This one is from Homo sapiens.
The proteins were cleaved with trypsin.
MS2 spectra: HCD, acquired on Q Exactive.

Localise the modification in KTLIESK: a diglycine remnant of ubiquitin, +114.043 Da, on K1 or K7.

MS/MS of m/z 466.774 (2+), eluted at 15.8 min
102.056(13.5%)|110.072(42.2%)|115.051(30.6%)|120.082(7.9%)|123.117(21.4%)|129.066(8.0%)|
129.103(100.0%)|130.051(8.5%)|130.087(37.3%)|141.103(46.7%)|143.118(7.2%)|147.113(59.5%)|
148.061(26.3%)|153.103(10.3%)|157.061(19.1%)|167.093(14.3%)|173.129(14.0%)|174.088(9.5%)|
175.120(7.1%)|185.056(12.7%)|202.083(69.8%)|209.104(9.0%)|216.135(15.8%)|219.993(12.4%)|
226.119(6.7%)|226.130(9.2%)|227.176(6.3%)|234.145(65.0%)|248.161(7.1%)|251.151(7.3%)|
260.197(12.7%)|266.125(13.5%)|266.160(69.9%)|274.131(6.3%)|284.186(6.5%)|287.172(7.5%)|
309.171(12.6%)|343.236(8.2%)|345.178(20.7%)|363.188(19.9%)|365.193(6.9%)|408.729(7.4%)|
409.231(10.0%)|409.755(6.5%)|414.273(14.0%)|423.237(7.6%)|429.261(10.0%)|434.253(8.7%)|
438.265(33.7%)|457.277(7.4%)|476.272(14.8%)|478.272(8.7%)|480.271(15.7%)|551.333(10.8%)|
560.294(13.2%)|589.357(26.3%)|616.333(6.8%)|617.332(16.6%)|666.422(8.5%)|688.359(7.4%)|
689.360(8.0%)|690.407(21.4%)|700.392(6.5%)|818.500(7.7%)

The position is K1, as in K(+114.04)TLIESK. Compatible with y1 at 147.113, y2 at 234.145 and y5 at 589.357: K1. Not compatible: K7.

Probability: 99%
Annotation:
mz,ion
147.11,y1
234.15,y2
363.19,y3
476.27,y4
589.36,y5
690.41,y6
457.28,b3
129.10,y1-H2O
130.09,y1-NH3
216.14,y2-H2O
345.18,y3-H2O
102.06,E immonium